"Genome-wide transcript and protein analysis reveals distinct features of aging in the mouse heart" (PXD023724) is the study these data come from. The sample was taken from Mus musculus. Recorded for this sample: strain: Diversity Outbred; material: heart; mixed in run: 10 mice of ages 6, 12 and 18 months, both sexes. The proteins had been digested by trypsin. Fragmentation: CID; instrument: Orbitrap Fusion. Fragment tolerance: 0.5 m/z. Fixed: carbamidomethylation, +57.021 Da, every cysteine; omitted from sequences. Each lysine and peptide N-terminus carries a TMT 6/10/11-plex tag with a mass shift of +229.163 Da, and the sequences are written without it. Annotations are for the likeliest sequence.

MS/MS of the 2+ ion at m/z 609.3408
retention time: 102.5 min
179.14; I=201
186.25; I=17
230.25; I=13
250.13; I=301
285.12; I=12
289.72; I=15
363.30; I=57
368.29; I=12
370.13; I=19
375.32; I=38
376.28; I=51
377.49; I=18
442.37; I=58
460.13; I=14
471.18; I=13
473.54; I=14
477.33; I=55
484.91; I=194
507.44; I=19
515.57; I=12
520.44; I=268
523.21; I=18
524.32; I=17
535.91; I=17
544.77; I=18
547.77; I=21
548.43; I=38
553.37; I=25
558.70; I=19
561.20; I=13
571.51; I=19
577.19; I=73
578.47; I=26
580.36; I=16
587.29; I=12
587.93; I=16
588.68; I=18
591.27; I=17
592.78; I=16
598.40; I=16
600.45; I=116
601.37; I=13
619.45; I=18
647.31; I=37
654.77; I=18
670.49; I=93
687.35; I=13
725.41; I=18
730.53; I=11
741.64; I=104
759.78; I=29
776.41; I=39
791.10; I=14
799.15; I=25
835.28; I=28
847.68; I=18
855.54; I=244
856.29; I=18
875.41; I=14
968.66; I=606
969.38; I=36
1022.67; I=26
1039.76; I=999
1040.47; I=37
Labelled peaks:
ion	m/z
y1	179.14
y2	250.13
y3	363.30
y4	477.33
y5	548.43
y6	647.31
y7	776.41
b2	442.37
b4	670.49
b5	741.64
b6	855.54
b7	968.66
b8	1039.76
b3-H2O	553.37
b8-NH3	1022.67
precursor-H2O++	600.45
Sequences that fit:
  LVEVANLAC - very strong, 99%
Molecular formula: C50[13C]4H93N12[15N]O16S | Precursor mass error: -1.5 ppm | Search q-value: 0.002 | Peptide ends: one end was not made by the enzyme | Order not shown by the fragments: L1-V2